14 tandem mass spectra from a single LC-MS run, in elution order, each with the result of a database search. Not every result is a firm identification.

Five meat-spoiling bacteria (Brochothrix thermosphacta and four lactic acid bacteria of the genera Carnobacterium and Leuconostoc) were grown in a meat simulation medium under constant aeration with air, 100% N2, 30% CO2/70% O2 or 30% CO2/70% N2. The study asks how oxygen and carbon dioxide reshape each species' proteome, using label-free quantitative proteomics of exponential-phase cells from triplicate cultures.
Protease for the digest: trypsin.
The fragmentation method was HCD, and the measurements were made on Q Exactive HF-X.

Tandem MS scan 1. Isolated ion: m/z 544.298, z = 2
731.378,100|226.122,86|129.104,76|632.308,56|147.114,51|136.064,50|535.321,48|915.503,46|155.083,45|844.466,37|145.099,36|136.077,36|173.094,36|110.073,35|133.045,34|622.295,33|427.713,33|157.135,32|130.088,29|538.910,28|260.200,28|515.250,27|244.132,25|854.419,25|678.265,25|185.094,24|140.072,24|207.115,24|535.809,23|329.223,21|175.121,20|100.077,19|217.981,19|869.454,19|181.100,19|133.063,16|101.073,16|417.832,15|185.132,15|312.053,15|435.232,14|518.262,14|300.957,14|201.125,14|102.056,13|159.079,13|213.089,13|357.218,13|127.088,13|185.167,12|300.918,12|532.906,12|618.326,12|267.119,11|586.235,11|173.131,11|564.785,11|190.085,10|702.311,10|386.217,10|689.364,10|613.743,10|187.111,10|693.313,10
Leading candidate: ATAIVNEQNK
Reliability: almost certain
Modified residues: none
Formula: C45H78N14O17
Explained intensity: 43%
Bonds covered: 6 of 9
Fragment annotation:
  147.114 y1
  518.262 y4
  632.308 y5
  731.378 y6
  844.466 y7
  915.503 y8
  173.094 b2
  244.132 b3
  357.218 b4
  129.104 y1-18
  130.088 y1-17
  155.083 b2-18
  226.122 b3-18
  145.099 a2
  329.223 a4
  101.073 Imm-Q
  102.056 Imm-E

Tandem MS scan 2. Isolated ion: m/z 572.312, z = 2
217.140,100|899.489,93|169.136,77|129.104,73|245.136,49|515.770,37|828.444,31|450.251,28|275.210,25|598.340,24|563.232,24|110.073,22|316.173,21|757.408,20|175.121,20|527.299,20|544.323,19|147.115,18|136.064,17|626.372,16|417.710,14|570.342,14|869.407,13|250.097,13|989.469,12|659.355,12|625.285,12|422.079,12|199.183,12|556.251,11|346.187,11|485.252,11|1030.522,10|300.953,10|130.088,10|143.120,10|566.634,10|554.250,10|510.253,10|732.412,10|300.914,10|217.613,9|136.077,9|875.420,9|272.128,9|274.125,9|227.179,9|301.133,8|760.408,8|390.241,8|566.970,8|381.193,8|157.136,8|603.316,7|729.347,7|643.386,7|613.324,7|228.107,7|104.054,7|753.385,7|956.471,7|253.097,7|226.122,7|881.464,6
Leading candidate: LMAAMVHDKK
Reliability: almost certain
Modified residues: none
Formula: C49H86N14O13S2
Explained intensity: 55%
Bonds covered: 9 of 9
Fragment annotation:
  147.115 y1
  275.210 y2
  390.241 y3
  527.299 y4
  626.372 y5
  757.408 y6
  828.444 y7
  899.489 y8
  450.251 y8^2+
  1030.522 y9
  515.770 y9^2+
  245.136 b2
  316.173 b3
  869.407 b8
  129.104 y1-18
  130.088 y1-17
  881.464 y8-18
  217.140 a2
  253.097 internal HD
  274.125 internal MAA
  381.193 internal HDK
  104.054 Imm-M
  110.073 Imm-H

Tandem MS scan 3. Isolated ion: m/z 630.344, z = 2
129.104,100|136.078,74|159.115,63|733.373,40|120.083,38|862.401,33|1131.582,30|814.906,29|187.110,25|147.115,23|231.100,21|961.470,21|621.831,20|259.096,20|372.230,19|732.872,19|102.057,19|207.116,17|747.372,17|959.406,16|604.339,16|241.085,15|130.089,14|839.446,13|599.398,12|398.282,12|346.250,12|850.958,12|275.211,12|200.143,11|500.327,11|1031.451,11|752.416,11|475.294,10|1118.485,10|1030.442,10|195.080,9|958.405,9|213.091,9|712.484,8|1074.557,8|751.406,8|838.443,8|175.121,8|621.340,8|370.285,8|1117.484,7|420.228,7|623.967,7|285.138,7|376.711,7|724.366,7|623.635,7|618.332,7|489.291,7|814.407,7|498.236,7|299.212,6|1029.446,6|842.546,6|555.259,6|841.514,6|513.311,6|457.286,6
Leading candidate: KGLVDEETVNR
Reliability: almost certain
Modified residues: none
Formula: C52H90N16O20
Explained intensity: 19%
Bonds covered: 7 of 10
Fragment annotation:
  175.121 y1
  618.332 y5
  747.372 y6
  862.401 y7
  961.470 y8
  1074.557 y9
  1131.582 y10
  299.212 b3
  398.282 b4
  513.311 b5
  370.285 a4
  621.340 precursor-18^2+
  621.831 precursor-17^2+
  102.057 Imm-E
Apparently also in the isolation window: EEYPREDGASFEEAKK [z=3] - y1 147.115, b2 259.096, y2 275.211, y3 346.250, y4 475.294, y5 604.339, y6 751.406, y7 838.443

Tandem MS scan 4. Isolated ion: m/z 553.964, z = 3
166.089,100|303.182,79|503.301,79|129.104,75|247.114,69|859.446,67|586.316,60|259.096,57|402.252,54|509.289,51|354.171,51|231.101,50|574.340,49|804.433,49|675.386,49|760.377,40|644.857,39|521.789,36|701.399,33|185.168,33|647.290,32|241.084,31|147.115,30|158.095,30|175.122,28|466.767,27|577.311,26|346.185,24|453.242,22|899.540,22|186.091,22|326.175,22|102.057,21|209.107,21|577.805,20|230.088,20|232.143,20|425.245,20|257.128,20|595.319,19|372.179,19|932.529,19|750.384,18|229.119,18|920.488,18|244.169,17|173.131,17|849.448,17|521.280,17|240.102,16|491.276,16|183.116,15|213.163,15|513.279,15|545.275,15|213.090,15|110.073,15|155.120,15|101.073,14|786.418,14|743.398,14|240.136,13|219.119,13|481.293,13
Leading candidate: EELVEQKETATVAGR
Reliability: almost certain
Modified residues: none
Formula: C69H118N20O27
Explained intensity: 51%
Bonds covered: 12 of 14
Fragment annotation:
  175.122 y1
  232.143 y2
  303.182 y3
  402.252 y4
  503.301 y5
  574.340 y6
  675.386 y7
  804.433 y8
  932.529 y9
  466.767 y9^2+
  595.319 y11^2+
  644.857 y12^2+
  701.399 y13^2+
  259.096 b2
  372.179 b3
  158.095 y1-17
  786.418 y8-18
  521.789 y10-18^2+
  586.316 y11-18^2+
  241.084 b2-18
  354.171 b3-18
  453.242 b4-18
  102.057 a1
  231.101 a2
  185.168 internal LV-28
  213.163 internal LV
  229.119 internal VE
  101.073 Imm-Q
Apparently also in the isolation window: VM[Oxidation]VIC[Carbamidomethyl]ENPK [z=2] - y1 147.115, y2 244.169, b2 247.114, b3 346.185, y5 647.290, y6 760.377, y7 859.446

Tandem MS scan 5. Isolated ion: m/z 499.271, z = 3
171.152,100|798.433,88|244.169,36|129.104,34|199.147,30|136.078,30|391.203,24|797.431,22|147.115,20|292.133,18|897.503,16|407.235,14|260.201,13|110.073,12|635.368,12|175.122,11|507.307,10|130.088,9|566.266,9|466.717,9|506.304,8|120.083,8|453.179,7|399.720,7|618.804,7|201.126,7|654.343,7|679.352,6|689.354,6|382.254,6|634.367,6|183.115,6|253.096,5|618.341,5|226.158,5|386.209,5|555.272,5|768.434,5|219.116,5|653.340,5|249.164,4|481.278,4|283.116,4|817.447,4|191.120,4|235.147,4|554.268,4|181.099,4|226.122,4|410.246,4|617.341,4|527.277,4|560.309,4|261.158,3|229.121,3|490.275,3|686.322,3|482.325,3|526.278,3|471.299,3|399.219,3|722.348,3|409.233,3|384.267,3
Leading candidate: HDAEILKEANDLK
Reliability: highly likely
Modified residues: none
Formula: C64H106N18O23
Explained intensity: 19%
Bonds covered: 8 of 12
Fragment annotation:
  147.115 y1
  260.201 y2
  560.309 y5
  689.354 y6
  817.447 y7
  409.233 y7^2+
  253.096 b2
  453.179 b4
  566.266 b5
  679.352 b6
  618.804 b11^2+
  129.104 y1-18
  130.088 y1-17
  110.073 Imm-H
Apparently also in the isolation window: VVYQVYPK [z=2] - b2 199.147, y2 244.169, y3 407.235, b4 490.275, y4 506.304, y5 634.367, y6 797.431

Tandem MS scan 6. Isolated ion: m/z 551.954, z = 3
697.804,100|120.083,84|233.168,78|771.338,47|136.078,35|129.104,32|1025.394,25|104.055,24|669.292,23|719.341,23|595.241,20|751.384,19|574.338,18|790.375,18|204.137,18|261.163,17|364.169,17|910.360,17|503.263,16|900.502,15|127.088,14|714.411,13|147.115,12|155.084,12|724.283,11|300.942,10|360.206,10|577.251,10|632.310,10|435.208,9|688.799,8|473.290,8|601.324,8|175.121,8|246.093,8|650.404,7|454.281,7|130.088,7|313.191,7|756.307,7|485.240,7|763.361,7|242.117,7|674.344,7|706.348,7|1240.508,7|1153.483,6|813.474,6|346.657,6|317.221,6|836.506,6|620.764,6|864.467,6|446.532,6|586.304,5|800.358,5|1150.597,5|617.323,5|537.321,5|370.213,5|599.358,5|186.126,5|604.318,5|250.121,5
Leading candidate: KNYPTFLASEAQER
Reliability: almost certain
Modified residues: none
Formula: C73H112N20O24
Explained intensity: 26%
Bonds covered: 9 of 13
Fragment annotation:
  175.121 y1
  632.310 y5
  719.341 y6
  790.375 y7
  706.348 y12^2+
  763.361 y13^2+
  503.263 b4
  604.318 b5
  751.384 b6
  864.467 b7
  485.240 y4-18
  586.304 b5-18
  120.083 Imm-F
  136.078 Imm-Y

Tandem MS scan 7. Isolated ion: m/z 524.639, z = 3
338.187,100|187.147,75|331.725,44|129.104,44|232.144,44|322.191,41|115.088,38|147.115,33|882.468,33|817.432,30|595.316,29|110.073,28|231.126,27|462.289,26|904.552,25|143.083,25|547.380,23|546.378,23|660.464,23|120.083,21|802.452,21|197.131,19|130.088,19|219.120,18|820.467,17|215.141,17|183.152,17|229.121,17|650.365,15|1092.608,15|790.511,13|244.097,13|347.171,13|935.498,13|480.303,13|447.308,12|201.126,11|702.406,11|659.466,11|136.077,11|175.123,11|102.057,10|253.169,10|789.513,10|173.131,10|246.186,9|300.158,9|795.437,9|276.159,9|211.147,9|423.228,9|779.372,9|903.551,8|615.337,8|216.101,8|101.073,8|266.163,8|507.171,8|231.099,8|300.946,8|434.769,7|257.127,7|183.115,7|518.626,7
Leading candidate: TLKHPLSSIATFEK
Reliability: almost certain
Modified residues: none
Formula: C72H118N18O21
Explained intensity: 34%
Bonds covered: 9 of 13
Fragment annotation:
  147.115 y1
  276.159 y2
  423.228 y3
  595.316 y5
  795.437 y7
  882.468 y8
  1092.608 y10
  615.337 y11^2+
  215.141 b2
  480.303 b4
  129.104 y1-18
  130.088 y1-17
  197.131 b2-18
  462.289 b4-18
  187.147 a2
  102.057 Imm-E
  110.073 Imm-H
  120.083 Imm-F
Apparently also in the isolation window: IDAVMTVATK [z=2] - b2 229.121, b3 300.158, y6 650.365, y8 820.467, y9 935.498

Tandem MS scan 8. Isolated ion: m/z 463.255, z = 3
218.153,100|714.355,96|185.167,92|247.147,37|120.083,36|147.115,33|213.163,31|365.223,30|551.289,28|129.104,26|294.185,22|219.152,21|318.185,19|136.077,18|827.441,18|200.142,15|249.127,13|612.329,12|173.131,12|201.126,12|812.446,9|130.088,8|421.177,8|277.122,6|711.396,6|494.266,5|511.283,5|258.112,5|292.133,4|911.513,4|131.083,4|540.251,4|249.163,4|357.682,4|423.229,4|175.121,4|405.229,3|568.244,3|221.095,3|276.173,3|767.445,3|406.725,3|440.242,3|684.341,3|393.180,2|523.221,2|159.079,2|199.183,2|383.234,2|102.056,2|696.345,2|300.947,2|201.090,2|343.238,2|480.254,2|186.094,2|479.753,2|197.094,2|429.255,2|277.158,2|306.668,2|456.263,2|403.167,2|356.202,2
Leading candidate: FESIVTVTAQHR
Reliability: highly likely
Modified residues: none
Formula: C61H98N18O19
Explained intensity: 13%
Bonds covered: 8 of 11
Fragment annotation:
  175.121 y1
  440.242 y3
  511.283 y4
  612.329 y5
  306.668 y5^2+
  711.396 y6
  356.202 y6^2+
  812.446 y7
  406.725 y7^2+
  911.513 y8
  456.263 y8^2+
  277.122 b2
  249.127 a2
  102.056 Imm-E
  120.083 Imm-F

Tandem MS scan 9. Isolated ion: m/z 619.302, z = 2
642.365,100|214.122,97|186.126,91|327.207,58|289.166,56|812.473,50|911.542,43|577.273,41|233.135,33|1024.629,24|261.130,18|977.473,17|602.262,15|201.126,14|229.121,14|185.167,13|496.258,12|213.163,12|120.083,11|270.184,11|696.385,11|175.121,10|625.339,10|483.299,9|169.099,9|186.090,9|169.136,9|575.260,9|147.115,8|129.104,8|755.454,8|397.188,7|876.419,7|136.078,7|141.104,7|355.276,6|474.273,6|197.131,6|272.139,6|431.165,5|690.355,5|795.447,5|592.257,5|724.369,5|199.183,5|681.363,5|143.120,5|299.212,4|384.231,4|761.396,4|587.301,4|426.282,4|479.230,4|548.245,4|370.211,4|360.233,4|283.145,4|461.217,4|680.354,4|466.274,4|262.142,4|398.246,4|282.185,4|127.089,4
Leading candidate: M[Oxidation]LTDAIPSMDK
Reliability: highly likely
Modified residues: oxidation on M1
Formula: C51H88N12O19S2
Explained intensity: 16%
Bonds covered: 7 of 10
Fragment annotation:
  147.115 y1
  262.142 y2
  577.273 y5
  690.355 y6
  761.396 y7
  876.419 y8
  977.473 y9
  261.130 b2
  548.245 b5
  129.104 y1-18
  197.131 b2-64
  233.135 a2
  587.301 precursor-64^2+

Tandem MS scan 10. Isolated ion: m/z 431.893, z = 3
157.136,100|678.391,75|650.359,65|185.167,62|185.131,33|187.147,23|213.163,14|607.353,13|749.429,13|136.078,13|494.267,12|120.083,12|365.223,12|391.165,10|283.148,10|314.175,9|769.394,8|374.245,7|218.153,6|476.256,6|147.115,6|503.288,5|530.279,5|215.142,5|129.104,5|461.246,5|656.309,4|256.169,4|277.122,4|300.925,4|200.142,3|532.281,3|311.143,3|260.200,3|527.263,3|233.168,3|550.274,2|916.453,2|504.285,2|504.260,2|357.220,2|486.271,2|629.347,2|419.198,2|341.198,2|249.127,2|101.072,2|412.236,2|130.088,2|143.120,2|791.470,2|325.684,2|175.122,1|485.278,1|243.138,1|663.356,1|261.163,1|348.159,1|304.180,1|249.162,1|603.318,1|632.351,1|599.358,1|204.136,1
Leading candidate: TLYFLEDAHGK
Reliability: highly likely
Modified residues: none
Formula: C60H88N14O18
Explained intensity: 14%
Bonds covered: 8 of 10
Fragment annotation:
  147.115 y1
  204.136 y2
  341.198 y3
  412.236 y4
  527.263 y5
  656.309 y6
  769.394 y7
  215.142 b2
  129.104 y1-18
  130.088 y1-17
  187.147 a2
  120.083 Imm-F
  136.078 Imm-Y
Apparently also in the isolation window: LVFENLK [z=2] - b2 213.163, y2 260.200, y3 374.245, y4 503.288, b5 603.318, y5 650.359, y6 749.429

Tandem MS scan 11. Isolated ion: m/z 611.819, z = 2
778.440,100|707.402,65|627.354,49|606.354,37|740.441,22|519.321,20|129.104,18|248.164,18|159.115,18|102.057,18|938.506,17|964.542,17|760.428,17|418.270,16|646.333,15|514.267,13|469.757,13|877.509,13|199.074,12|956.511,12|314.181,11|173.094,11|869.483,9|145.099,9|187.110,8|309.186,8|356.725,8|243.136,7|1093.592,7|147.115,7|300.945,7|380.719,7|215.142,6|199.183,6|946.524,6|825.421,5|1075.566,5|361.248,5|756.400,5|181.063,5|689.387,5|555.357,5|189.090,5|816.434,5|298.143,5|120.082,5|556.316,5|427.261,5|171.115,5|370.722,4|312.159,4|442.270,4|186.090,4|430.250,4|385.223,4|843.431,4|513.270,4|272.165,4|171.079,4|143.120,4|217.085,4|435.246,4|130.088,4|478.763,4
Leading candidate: TASFGIPLC[Carbamidomethyl]EK
Reliability: highly likely
Modified residues: carbamidomethylation on C9
Formula: C54H87N13O17S
Explained intensity: 10%
Bonds covered: 4 of 10
Fragment annotation:
  147.115 y1
  646.333 y5
  816.434 y7
  173.094 b2
  129.104 y1-18
  130.088 y1-17
  145.099 a2
  120.082 Imm-F

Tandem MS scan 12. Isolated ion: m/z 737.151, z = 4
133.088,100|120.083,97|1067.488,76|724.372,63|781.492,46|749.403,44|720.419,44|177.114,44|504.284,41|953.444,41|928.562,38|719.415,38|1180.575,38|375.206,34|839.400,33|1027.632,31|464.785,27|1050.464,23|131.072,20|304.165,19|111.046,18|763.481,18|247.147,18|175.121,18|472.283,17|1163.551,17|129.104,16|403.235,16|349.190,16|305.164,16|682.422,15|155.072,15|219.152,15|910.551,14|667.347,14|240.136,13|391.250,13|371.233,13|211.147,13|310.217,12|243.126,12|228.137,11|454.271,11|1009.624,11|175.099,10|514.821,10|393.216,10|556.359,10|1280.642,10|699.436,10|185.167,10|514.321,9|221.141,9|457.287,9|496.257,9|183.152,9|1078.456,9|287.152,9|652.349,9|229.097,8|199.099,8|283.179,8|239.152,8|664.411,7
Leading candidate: KLNMLVLADDSGLKVDALDGQPGVYSAR
Reliability: about even
Fragment annotation:
  175.121 y1
  496.257 y4
  652.349 y6
  749.403 y7
  375.206 y7^2+
  724.372 y14^2+
  699.436 b6

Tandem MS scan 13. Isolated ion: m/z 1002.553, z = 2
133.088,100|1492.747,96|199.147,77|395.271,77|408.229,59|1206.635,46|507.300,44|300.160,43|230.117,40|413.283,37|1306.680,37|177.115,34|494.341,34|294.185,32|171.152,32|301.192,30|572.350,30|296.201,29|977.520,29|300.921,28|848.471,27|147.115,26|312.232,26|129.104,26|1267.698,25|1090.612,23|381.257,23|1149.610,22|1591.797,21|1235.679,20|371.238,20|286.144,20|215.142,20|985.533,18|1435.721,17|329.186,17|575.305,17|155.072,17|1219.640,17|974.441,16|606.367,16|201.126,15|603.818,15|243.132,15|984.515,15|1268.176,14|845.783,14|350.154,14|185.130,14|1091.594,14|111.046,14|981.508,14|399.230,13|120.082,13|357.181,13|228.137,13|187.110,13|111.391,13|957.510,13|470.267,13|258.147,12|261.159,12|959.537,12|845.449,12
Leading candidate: VVLTVGESELENQVVNFK
Reliability: almost certain
Modified residues: none
Formula: C89H146N22O30
Explained intensity: 51%
Bonds covered: 15 of 17
Fragment annotation:
  147.115 y1
  294.185 y2
  408.229 y3
  507.300 y4
  606.367 y5
  848.471 y7
  977.520 y8
  1090.612 y9
  1219.640 y10
  1306.680 y11
  1435.721 y12
  1492.747 y13
  1591.797 y14
  199.147 b2
  312.232 b3
  413.283 b4
  129.104 y1-18
  395.271 b4-18
  494.341 b5-18
  171.152 a2
  201.126 internal TV
  215.142 internal LT
  228.137 internal QV
  258.147 internal TVG
  286.144 internal VGE
  357.181 internal LEN
  120.082 Imm-F

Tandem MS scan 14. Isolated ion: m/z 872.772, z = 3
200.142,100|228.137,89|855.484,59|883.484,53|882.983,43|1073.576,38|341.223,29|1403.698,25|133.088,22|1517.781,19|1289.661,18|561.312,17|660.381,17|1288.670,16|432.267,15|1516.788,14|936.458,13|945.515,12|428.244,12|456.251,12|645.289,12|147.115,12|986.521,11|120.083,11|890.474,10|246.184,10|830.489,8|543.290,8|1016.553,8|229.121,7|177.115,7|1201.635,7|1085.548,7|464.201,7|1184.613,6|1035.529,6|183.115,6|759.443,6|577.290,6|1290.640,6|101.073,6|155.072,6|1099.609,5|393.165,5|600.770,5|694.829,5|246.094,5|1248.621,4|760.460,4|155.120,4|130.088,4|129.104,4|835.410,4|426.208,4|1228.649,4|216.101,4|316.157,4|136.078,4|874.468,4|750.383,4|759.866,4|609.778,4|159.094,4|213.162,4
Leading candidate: STEHSEAIFSEAVELMPGGVSSPVR
Reliability: highly likely
Modified residues: none
Formula: C112H178N30O40S
Explained intensity: 14%
Bonds covered: 6 of 24
Fragment annotation:
  855.484 y9
  428.244 y9^2+
  986.521 y10
  1099.609 y11
  1228.649 y12
  609.778 b11^2+
  645.289 b12^2+
  694.829 b13^2+
  600.770 b11-18^2+
  120.083 Imm-F
Apparently also in the isolation window: NILDSQGADAVVEWVK [z=2] - y1 147.115, b2 228.137, y2 246.184, b3 341.223, y3 432.267, b4 456.251, y4 561.312, y5 660.381, y7 830.489, y8 945.515, y9 1016.553, y10 1073.576, y11 1201.635, y12 1288.670, y13 1403.698, y14 1516.788